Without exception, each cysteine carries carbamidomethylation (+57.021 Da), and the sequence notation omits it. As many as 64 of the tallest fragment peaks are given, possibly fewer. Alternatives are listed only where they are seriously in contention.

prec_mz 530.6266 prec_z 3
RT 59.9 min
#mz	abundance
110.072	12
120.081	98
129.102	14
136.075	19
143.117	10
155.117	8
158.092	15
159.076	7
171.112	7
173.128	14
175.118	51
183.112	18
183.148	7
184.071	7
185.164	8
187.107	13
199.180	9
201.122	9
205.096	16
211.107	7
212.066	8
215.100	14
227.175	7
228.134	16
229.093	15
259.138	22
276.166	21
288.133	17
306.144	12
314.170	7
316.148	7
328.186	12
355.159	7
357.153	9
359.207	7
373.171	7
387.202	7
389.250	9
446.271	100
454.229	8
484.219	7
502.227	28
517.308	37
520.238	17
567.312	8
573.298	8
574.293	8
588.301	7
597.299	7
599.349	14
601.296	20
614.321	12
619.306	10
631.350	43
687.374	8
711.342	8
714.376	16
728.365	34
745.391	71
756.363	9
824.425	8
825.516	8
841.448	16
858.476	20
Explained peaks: 120.081 [Imm-F] | 143.117 [internal GI-CO] | 158.092 [y1-NH3] | 159.076 [internal GT] | 171.112 [internal GI] | 173.128 [internal TV-CO] | 175.118 [y1] | 183.112 [internal TV-H2O] | 187.107 [internal VD-CO] | 199.180 [internal LI-CO] | 201.122 [internal TV] | 205.096 [b2] | 215.100 [internal VD] | 227.175 [internal LI] | 228.134 [internal IN] | 229.093 [internal NN] | 259.138 [y2-NH3] | 276.166 [y2] | 288.133 [b3-H2O] | 306.144 [b3] | 314.170 [internal VDV] | 316.148 [internal TVD] | 328.186 [internal DVL] | 357.153 [internal NNAG] | 373.171 [internal GTVD] | 387.202 [b4-H2O] | 389.250 [y3] | 446.271 [y4] | 502.227 [b5-H2O] | 517.308 [y5] | 520.238 [b5] | 601.296 [b6-H2O] | 614.321 [y6-NH3] | 619.306 [b6] | 631.350 [y6] | 714.376 [b7-H2O] | 728.365 [y7-NH3] | 745.391 [y7] | 841.448 [y8-NH3] | 858.476 [y8]
Putative peptide: FGTVDVLINNAGITR
Confidence: 99%
Competing matches: none found
Modified residues: none
Share of listed intensity explained: 81%
Bonds covered: 12 of 14
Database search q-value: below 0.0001
Source protein: 3-oxoacyl-[acyl-carrier-protein] reductase (FABG, B7G1R8)
Organism: Phaeodactylum tricornutum
Neutral mass: 1588.858 Da
Order taken from the database: F1-G2, V4-D5

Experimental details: The origin of the sample is Phaeodactylum tricornutum. Conditions of this sample: material: cells. Cleavage enzyme: trypsin. The peptides were measured on Q Exactive Plus.